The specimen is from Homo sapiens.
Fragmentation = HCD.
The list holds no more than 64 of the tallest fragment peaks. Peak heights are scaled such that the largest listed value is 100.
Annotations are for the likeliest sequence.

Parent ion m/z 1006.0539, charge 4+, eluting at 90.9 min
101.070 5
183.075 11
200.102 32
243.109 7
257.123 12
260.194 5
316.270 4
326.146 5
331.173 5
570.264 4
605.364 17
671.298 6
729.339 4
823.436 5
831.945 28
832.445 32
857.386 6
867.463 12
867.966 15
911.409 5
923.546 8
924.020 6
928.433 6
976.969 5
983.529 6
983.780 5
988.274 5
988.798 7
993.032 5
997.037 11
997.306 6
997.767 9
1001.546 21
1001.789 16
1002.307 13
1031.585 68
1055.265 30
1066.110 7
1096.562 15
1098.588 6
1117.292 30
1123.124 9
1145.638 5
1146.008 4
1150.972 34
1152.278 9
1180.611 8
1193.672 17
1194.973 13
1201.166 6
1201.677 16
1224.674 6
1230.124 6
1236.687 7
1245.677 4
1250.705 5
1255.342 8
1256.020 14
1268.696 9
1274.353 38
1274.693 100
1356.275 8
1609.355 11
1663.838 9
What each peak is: y35+++ iso1 = 1274.693, y28+++ = 1031.585, y35+++ = 1274.353, y31+++ = 1150.972, b2 = 200.102, y29+++ = 1055.265, y30+++ = 1117.292, p-NH3++++ = 1001.546, y32+++ = 1193.672, y5 = 605.364, p-NH3++++ iso1 = 1001.789, y22++ iso1 = 1201.677, b3 = 257.123, b2-NH3 = 183.075, y20++ = 1123.124, y34+++ = 1255.342, y16++ = 923.546, y19++ = 1066.110, internal QGG = 243.109, y22++ = 1201.166, b8 = 857.386, b7 = 671.298, b9 = 928.433, y2 = 260.194, b9-NH3 = 911.409, y23++ = 1250.705, imm Q = 101.070, b6 = 570.264
Candidates, best first:
- AQGGQQTWAPERPLVGVNGLDVTSLRPFDLVIPFTIK at M+1 | probable
Mods: none
Elemental formula: C184H291N49O52
Explained intensity: 62%
Protein match: Filamin-A (FLNA, P21333)
Position in protein: 1764-1800
Taxon: Homo sapiens